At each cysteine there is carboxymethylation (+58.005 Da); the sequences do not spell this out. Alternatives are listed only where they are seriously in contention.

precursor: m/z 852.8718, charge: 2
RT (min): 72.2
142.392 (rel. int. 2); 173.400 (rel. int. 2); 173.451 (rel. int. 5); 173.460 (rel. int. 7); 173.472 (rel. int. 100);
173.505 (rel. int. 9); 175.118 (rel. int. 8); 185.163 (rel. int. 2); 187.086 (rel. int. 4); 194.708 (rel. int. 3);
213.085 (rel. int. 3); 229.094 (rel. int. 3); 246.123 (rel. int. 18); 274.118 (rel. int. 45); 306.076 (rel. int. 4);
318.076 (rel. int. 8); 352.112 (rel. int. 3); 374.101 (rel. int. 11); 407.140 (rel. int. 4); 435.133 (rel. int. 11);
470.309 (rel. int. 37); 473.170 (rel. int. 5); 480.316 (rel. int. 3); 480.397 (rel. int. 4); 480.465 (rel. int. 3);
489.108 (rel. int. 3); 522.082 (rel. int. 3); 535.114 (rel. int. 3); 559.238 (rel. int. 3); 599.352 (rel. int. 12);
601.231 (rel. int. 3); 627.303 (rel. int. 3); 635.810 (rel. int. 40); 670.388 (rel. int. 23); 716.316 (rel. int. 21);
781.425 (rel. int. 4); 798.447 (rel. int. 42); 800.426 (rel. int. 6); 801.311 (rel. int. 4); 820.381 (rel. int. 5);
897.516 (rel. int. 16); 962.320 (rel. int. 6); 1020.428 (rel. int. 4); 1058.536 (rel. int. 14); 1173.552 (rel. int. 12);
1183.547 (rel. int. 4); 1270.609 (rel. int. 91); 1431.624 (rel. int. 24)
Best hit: SWCPDCVQAEPVVR
Estimated probability: 99%
Chemical formula: C72H109N19O25S2
Theoretical neutral mass: 1703.7283 Da
Precursor error: +0.4 ppm
Bonds covered: 10 of 13
Observed mass: 1703.729 Da
Order not shown by the fragments: S1-W2, P11-V13
Ions assigned:
- 175.12: y(1)+
- 213.09: int. PD
- 246.12: a(2)+
- 274.12: b(2)+
- 374.10: int. CPD
- 407.14: a(3)+
- 435.13: b(3)+
- 470.31: y(4)+
- 473.17: int. PDCV
- 535.11: int. CPDC
- 599.35: y(5)+
- 601.23: int. PDCVQ
- 635.81: y(11)++
- 670.39: y(6)+
- 716.32: y(12)++
- 781.43: y(7)-NH3+
- 798.45: y(7)+
- 897.52: y(8)+
- 1058.54: y(9)+
- 1173.55: y(10)+
- 1270.61: y(11)+
- 1431.62: y(12)+

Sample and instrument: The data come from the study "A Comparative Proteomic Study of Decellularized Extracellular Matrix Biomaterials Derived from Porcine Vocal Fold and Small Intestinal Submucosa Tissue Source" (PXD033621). The biological source of the sample is Sus scrofa. Sample details: material: vocal fold; treatment: decellularized. enzyme=trypsin. The instrument was Orbitrap Fusion.